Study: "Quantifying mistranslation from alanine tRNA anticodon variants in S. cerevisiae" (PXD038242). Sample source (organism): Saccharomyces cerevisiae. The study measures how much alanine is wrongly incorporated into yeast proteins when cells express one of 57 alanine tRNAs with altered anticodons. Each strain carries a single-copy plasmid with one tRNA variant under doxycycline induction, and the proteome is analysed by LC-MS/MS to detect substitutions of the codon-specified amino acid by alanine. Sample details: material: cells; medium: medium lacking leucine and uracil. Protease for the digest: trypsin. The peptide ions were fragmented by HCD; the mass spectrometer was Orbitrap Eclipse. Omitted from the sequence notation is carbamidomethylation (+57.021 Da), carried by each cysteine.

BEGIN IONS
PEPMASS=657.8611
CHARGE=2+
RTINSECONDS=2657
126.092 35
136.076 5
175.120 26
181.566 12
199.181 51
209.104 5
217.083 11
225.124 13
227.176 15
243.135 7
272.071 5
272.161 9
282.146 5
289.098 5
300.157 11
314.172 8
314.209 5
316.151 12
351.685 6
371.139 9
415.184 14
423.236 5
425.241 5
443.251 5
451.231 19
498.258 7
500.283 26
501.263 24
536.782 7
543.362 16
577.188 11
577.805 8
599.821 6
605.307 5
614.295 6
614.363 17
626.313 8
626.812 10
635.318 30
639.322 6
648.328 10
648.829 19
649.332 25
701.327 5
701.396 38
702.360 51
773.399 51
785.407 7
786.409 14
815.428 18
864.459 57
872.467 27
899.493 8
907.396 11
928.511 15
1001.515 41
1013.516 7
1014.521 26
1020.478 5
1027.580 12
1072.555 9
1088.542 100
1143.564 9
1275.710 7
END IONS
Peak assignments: {"y1": 175.120, "y4": 605.307, "y5": 702.360, "y5++": 351.685, "y6": 773.399, "y7": 872.467, "y8": 1001.515, "y8++": 501.263, "y9": 1088.542, "b2": 227.176, "b3": 314.209, "b4": 443.251, "b4-H2O": 425.241, "a2": 199.181, "int SE": 217.083, "int K[+42.0106]E-CO": 272.161, "int K[+42.0106]E-H2O": 282.146, "int K[+42.0106]E": 300.157, "int SEV": 316.151, "immonium K(ac)-NH3": 126.092}
Proposed peptide: LISEVAPK[+42.0106]EMR
Reliability: 99%
Elemental formula: C57H99N15O18S; Monoisotopic mass: 1313.7013 Da; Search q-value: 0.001; Taxon: Saccharomyces cerevisiae